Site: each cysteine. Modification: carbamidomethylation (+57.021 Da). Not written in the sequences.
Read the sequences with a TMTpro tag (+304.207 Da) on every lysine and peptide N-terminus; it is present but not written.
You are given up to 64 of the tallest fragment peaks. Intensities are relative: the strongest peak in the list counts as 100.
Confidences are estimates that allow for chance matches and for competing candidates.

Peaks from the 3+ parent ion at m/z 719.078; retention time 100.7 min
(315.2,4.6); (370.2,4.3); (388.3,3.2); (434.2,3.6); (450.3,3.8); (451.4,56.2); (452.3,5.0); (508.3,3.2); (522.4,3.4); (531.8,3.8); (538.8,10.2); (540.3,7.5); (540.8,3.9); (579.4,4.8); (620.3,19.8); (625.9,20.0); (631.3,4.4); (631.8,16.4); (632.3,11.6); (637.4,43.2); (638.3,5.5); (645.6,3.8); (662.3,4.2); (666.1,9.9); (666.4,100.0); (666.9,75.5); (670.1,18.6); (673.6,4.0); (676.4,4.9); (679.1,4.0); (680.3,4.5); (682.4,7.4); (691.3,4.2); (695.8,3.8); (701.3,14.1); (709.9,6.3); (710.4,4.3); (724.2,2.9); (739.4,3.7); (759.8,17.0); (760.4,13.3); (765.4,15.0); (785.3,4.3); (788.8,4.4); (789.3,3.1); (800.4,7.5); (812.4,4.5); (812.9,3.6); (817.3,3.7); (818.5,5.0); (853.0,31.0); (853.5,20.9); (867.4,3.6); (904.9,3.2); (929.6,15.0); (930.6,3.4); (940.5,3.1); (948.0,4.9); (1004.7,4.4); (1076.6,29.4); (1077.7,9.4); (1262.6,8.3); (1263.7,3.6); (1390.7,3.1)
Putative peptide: TVDVPLFWQQWK (very strong, 99%)
Mods: only the fixed ones
Elemental formula: C92[13C]14H157N19[15N]4O24
Calculated monoisotopic mass: 2154.2123 Da
Share of listed intensity explained: 45%
Bond coverage: 8 of 11
Protein match: HTH-type transcriptional regulator LysG (KY5_7886c, A0A291QN34)
Fragment annotation:
(315.2,4.6) <unassigned>; (370.2,4.3) <unassigned>; (388.3,3.2) <unassigned>; (434.2,3.6) <unassigned>; (450.3,3.8) <unassigned>; (451.4,56.2) <y1>; (452.3,5.0) <y1 M+1>; (508.3,3.2) <unassigned>; (522.4,3.4) <unassigned>; (531.8,3.8) <unassigned>; (538.8,10.2) <b7^2+>; (540.3,7.5) <y5^2+>; (540.8,3.9) <unassigned>; (579.4,4.8) <unassigned>; (620.3,19.8) <b3>; (625.9,20.0) <unassigned>; (631.3,4.4) <unassigned>; (631.8,16.4) <b8^2+>; (632.3,11.6) <unassigned>; (637.4,43.2) <y2>; (638.3,5.5) <y2 M+1>; (645.6,3.8) <unassigned>; (662.3,4.2) <unassigned>; (666.1,9.9) <unassigned>; (666.4,100.0) <unassigned>; (666.9,75.5) <unassigned>; (670.1,18.6) <y7^2+>; (673.6,4.0) <unassigned>; (676.4,4.9) <unassigned>; (679.1,4.0) <unassigned>; (680.3,4.5) <unassigned>; (682.4,7.4) <unassigned>; (691.3,4.2) <unassigned>; (695.8,3.8) <b9^2+>; (701.3,14.1) <b4-H2O>; (709.9,6.3) <unassigned>; (710.4,4.3) <unassigned>; (724.2,2.9) <unassigned>; (739.4,3.7) <unassigned>; (759.8,17.0) <b10^2+>; (760.4,13.3) <unassigned>; (765.4,15.0) <y3>; (785.3,4.3) <unassigned>; (788.8,4.4) <unassigned>; (789.3,3.1) <unassigned>; (800.4,7.5) <unassigned>; (812.4,4.5) <unassigned>; (812.9,3.6) <unassigned>; (817.3,3.7) <unassigned>; (818.5,5.0) <unassigned>; (853.0,31.0) <b11^2+>; (853.5,20.9) <unassigned>; (867.4,3.6) <unassigned>; (904.9,3.2) <unassigned>; (929.6,15.0) <b6>; (930.6,3.4) <b6 M+1>; (940.5,3.1) <unassigned>; (948.0,4.9) <unassigned>; (1004.7,4.4) <unassigned>; (1076.6,29.4) <b7>; (1077.7,9.4) <b7 M+1>; (1262.6,8.3) <b8>; (1263.7,3.6) <b8 M+1>; (1390.7,3.1) <b9>

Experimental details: This sample is of Streptomyces formicae origin. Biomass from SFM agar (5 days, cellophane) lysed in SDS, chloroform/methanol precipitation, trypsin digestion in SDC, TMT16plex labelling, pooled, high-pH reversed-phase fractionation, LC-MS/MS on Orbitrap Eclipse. Enzymatic digestion was performed using trypsin. MS/MS on Orbitrap Eclipse, fragmentation by CID. Expect fragment mass errors of up to 0.5 m/z.